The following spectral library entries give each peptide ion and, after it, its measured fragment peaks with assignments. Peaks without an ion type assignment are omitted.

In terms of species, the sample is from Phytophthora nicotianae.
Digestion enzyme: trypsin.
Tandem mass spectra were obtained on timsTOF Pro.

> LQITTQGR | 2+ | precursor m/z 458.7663
242.151 : 31 b2
343.178 : 13 y3-17
393.224 : 42 y7-18^2
438.272 : 75 b4-18
444.220 : 19 y4-17
461.252 : 137 y4
562.297 : 373 y5
675.380 : 999 y6
786.411 : 203 y7-17
803.438 : 118 y7
Match confidence: 98%

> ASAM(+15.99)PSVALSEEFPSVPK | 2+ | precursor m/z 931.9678
377.151 : 76 b4
527.319 : 44 y5
642.296 : 26 b7-18
660.303 : 55 b7
674.391 : 13 y6
713.326 : 17 b8-18
731.339 : 50 b8
803.426 : 15 y7
844.427 : 45 b9
852.930 : 27 y16^2
922.966 : 15 p-18^2
923.454 : 31 p-17^2
1019.516 : 51 y9
1132.593 : 26 y10
1203.640 : 80 y11
1336.605 : 16 b13
1486.787 : 212 y14
1633.806 : 45 y15
1862.929 : 999 p
Match confidence: 99%

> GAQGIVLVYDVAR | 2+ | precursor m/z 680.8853
257.123 : 17 b3
314.148 : 102 b4
345.230 : 36 y3
399.237 : 108 a5
427.234 : 149 b5
460.250 : 44 y4
498.307 : 42 a6
509.273 : 29 b6-17
526.297 : 81 b6
623.318 : 399 y5
639.381 : 90 b7
722.386 : 482 y6
738.450 : 44 b8
835.469 : 816 y7
934.539 : 999 y8
1047.622 : 139 y9
1104.644 : 509 y10
1214.686 : 178 y11-18
1232.702 : 86 y11
Match confidence: 99%